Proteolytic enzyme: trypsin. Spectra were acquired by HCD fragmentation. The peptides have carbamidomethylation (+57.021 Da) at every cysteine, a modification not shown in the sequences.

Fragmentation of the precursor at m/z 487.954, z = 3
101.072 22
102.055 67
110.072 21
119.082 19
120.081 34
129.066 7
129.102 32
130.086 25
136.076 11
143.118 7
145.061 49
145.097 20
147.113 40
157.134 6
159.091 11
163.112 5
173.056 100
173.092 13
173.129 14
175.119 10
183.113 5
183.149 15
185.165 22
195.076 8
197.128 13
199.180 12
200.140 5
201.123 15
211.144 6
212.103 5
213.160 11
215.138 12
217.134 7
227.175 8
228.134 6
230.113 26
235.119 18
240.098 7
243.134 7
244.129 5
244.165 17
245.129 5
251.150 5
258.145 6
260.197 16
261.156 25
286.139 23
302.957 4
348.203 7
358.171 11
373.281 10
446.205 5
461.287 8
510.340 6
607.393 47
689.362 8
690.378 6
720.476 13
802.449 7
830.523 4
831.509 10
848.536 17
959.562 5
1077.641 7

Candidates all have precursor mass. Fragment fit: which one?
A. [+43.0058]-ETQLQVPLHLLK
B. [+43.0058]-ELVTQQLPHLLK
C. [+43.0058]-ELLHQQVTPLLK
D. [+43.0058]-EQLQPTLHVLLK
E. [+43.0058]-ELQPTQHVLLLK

B
Per candidate, the matched b and y ions number 6 for A, 10 for B, 5 for C, 4 for D and 5 for E.

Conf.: 0.99
Assignments: Imm-Q at 101.072; Imm-E at 102.055; Imm-H at 110.072; y(1)-H2O at 129.102; y(1)-NH3 at 130.086; a(1) at 145.061; y(1) at 147.113; b(1) at 173.056; a(2) at 258.145; y(2) at 260.197; b(2) at 286.139; internal LPH at 348.203; internal TQQ at 358.171; y(3) at 373.281; internal LPHL at 461.287; y(4) at 510.340; y(5) at 607.393; y(6) at 720.476; y(7)-NH3 at 831.509; y(7) at 848.536; y(8)-NH3 at 959.562; y(9) at 1077.641